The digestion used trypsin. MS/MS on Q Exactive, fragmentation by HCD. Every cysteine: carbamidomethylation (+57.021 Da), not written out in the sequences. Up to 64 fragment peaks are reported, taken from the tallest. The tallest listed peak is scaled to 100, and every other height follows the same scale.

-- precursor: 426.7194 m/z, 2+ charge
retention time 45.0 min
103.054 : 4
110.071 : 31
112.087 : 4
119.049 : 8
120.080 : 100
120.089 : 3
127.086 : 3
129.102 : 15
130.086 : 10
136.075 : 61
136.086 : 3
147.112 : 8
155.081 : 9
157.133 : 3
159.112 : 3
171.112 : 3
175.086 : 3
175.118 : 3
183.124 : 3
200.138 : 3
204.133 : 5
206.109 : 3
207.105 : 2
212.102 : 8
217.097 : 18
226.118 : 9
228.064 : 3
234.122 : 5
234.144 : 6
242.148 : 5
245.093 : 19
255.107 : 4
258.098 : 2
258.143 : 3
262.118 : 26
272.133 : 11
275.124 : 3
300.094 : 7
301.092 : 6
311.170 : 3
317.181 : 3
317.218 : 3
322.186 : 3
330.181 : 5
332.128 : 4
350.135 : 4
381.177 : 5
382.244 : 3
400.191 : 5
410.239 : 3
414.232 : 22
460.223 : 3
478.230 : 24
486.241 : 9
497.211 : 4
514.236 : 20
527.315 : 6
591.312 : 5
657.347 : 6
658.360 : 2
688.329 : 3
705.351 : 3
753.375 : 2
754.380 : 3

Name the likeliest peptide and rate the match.
  FNLPM[Oxidation]SK | very strong, 99%

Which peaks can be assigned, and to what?
| m/z | ion |
|---|---|
| 147.112 | y1+ |
| 234.144 | y2+ |
| 381.177 | y3+ |
| 478.230 | y4+ |
| 591.312 | y5+ |
| 705.351 | y6+ |
| 262.118 | b2+ |
| 129.102 | y1-H2O+ |
| 130.086 | y1-NH3+ |
| 317.181 | y3-CH4SO+ |
| 414.232 | y4-CH4SO+ |
| 460.223 | y4-H2O+ |
| 527.315 | y5-CH4SO+ |
| 688.329 | y6-NH3+ |
| 245.093 | b2-NH3+ |
| 234.122 | a2+ |
| 120.080 | Imm-F |